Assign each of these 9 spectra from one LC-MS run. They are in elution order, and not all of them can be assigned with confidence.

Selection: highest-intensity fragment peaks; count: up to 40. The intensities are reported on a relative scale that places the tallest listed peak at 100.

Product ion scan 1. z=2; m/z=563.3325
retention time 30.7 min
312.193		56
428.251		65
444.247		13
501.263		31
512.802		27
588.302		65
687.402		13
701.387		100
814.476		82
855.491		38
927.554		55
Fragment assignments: 701.387 y7, 814.476 y8, 588.302 y6, 312.193 b3, 927.554 y9, 501.263 y5, 512.802 y10²⁺, 444.247 y4
Candidates:
* TPLIISGPAEK (confidence 99%)
Measured neutral mass: 1124.650 Da

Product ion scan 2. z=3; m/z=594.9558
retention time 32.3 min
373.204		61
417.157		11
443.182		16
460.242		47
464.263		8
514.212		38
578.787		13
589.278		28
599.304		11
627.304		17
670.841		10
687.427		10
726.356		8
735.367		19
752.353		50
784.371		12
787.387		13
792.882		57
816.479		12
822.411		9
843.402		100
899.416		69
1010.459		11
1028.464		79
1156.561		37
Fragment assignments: 843.402 y14²⁺, 1028.464 y8, 899.416 y7, 373.204 y3, 792.882 y13²⁺, 752.353 y6, 460.242 y4, 514.212 b5, 1156.561 y9, 589.278 y5, 735.367 y12²⁺, 627.304 b6, 443.182 b4, 578.787 y9²⁺, 784.371 y13-NH3²⁺, 1010.459 y8-H2O, 599.304 a6, 670.841 y11²⁺, 726.356 y12-H2O²⁺
Candidates:
* PTDEALKEFYESPEK (confidence 99%)
Measured neutral mass: 1781.846 Da

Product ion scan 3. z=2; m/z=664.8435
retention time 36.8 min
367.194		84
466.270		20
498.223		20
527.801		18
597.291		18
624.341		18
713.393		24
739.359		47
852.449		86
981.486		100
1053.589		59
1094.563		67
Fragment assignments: 981.486 y9, 852.449 y8, 367.194 y3, 1094.563 y10, 739.359 y7, 466.270 y4, 624.341 y6
Candidates:
* YALELS[Formyl]SAVYGK (confidence 80%)
* YALELSS[Formyl]AVYGK (confidence 10%)
Measured neutral mass: 1327.672 Da

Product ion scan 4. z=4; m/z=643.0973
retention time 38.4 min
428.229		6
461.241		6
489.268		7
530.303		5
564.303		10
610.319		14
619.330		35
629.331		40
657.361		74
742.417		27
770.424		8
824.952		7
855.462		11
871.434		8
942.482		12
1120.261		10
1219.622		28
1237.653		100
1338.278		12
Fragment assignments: 1237.653 y13, 657.361 y7, 629.331 b6, 619.330 y13²⁺, 1219.622 y13-H2O, 742.417 b7, 610.319 y13-H2O²⁺, 942.482 y10, 855.462 y9, 489.268 y5, 428.229 y9²⁺, 461.241 internal-LSPY
Candidates:
* PLSPYAIYADLKPPTSPTPASTGPK (confidence 90%)
Measured neutral mass: 2568.360 Da

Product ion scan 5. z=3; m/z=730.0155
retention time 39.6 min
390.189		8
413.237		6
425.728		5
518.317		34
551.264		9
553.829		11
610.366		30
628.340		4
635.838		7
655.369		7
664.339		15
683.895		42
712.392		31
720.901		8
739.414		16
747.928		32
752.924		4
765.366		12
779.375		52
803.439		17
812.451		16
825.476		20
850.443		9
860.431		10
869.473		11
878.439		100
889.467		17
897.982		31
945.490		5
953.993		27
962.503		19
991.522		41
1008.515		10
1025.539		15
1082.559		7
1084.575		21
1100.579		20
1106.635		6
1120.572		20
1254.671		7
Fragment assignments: 518.317 y4, 712.392 y6, 825.476 y7, 1100.579 y9, 720.901 y13²⁺, 655.369 y5, 635.838 y11²⁺, 413.237 y7²⁺
Candidates:
* AGSMDNGDGIAVGW[Dioxidation]LGHPVFR (confidence 40%)
Measured neutral mass: 2187.025 Da

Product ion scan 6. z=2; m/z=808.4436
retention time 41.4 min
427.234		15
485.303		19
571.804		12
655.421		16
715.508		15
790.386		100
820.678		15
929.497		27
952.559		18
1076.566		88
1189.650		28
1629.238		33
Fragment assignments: -
Candidates: unassigned
Measured neutral mass: 1614.873 Da

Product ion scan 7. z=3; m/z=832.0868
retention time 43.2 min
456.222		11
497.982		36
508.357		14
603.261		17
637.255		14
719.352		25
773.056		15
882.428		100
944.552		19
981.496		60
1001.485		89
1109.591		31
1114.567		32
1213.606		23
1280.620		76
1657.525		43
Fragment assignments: 882.428 y7, 1001.485 b10, 1280.620 y11, 981.496 y8, 1114.567 b11, 719.352 y6, 603.261 b6, 456.222 b5
Candidates:
* LGPGMM[Oxidation]IAVDLVNGQVYENTEVK as its M+1 isotope (confidence 50%)
* LGP[Oxidation]GMMIAVDLVNGQVYENTEVK as its M+1 isotope (confidence 25%)
* LGPGM[Oxidation]MIAVDLVNGQVYENTEVK as its M+1 isotope (confidence 15%)
Measured neutral mass: 2493.239 Da (M+1 peak)

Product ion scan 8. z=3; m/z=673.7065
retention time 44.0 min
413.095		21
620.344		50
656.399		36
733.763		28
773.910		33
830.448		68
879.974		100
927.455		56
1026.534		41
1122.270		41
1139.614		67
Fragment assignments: 879.974 b14²⁺, 830.448 b13²⁺, 927.455 b7-H2O, 620.344 y5, 773.910 y12²⁺
Candidates:
* LFVLDYH[Carbamidomethyl]DLLLPYVNK (confidence 30%)
Measured neutral mass: 2018.098 Da

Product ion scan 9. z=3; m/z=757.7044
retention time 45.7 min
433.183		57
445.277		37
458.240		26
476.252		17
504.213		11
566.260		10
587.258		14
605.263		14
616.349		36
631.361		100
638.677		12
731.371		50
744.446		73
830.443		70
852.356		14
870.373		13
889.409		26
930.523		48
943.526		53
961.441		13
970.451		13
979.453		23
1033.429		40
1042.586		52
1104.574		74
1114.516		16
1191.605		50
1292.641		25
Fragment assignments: 631.361 y5, 1104.574 y8, 744.446 y6, 1191.605 y9, 930.523 y7, 445.277 y4, 458.240 b4-H2O, 889.409 y15-H2O²⁺, 1292.641 y10, 979.453 b9, 476.252 b4, 605.263 internal-PGYDAT, 961.441 b9-H2O, 504.213 internal-PGYDA
Candidates:
* QVFTPGYDATSC[Propionamide]WLWNLAK (confidence 40%)
Measured neutral mass: 2270.091 Da

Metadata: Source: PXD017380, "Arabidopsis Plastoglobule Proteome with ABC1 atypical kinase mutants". The sample was sourced from Arabidopsis thaliana. The protease here was trypsin. Instrument used: Q Exactive.